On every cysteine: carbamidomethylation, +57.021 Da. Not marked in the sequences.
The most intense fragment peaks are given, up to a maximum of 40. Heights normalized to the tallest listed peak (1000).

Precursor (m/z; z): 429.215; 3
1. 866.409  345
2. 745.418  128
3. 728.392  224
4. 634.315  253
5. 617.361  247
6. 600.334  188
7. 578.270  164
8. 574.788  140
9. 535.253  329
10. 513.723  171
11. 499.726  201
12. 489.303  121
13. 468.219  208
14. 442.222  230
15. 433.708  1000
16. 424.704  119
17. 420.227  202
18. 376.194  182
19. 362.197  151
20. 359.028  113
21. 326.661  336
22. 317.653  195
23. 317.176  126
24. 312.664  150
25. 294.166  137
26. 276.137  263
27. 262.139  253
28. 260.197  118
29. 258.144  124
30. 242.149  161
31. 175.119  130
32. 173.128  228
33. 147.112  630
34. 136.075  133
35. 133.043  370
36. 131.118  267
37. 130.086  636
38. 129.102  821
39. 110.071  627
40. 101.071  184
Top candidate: HRQETVDCLK
Certainty: 0.99
Elemental formula: C52H88N18O18S; Calculated mass: 1284.6245 Da; Intensity explained: 67%; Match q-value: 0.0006
Peak assignments: 101.07 [imm(Q)] | 110.07 [imm(H)] | 129.10 [y1-H2O] | 130.09 [y1-NH3] | 133.04 [imm(C(cam))] | 147.11 [y1] | 260.20 [y2] | 276.14 [b4^2+] | 294.17 [b2] | 317.65 [b5-H2O^2+] | 326.66 [b5^2+] | 376.19 [b6^2+] | 420.23 [y3] | 424.70 [b7-H2O^2+] | 433.71 [b7^2+] | 513.72 [b8^2+] | 535.25 [y4] | 574.79 [y9^2+] | 634.32 [y5] | 866.41 [b7]

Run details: Sample organism: Mus musculus. Sample details: genotype: wild type. The sample was digested using trypsin. Setup: Q Exactive Plus, HCD.